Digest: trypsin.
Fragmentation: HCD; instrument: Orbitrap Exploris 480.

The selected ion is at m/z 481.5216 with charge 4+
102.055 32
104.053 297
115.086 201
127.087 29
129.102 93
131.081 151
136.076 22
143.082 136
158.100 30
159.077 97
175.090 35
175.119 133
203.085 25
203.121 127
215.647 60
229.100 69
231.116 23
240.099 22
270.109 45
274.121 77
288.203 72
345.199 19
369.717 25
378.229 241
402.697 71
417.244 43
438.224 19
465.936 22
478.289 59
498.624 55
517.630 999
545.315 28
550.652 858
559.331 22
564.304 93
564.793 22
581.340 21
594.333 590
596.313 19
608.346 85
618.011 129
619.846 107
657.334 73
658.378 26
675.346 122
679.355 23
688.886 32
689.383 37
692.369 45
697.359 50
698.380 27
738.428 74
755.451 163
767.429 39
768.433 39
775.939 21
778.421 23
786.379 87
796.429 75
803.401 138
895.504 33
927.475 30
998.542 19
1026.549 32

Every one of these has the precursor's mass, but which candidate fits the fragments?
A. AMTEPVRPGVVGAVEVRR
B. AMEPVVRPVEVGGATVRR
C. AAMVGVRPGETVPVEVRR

C - AAMVGVRPGETVPVEVRR. b and y ions matched in the spectrum: 5 for A, 5 for B and 15 for C.

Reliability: 0.99
Identified fragments: Imm-E (102.055), Imm-M (104.053), a2 (115.086), b2 (143.082), internal AM-CO (175.090), y1 (175.119), internal AM (203.085), internal MV-CO (203.121), y3(2+) (215.647), internal MV (231.116), b3 (274.121), y6-NH3(2+) (369.717), y6(2+) (378.229), y8(2+) (478.289), y13(3+) (498.624), y14(3+) (517.630), y15(3+) (550.652), y4 (559.331), internal PVEVR (581.340), y16(3+) (594.333), y17(3+) (618.011), y11(2+) (619.846), y12-H2O(2+) (688.886), y12-NH3(2+) (689.383), y6-NH3 (738.428), y6 (755.451), y14-NH3(2+) (767.429), y14(2+) (775.939)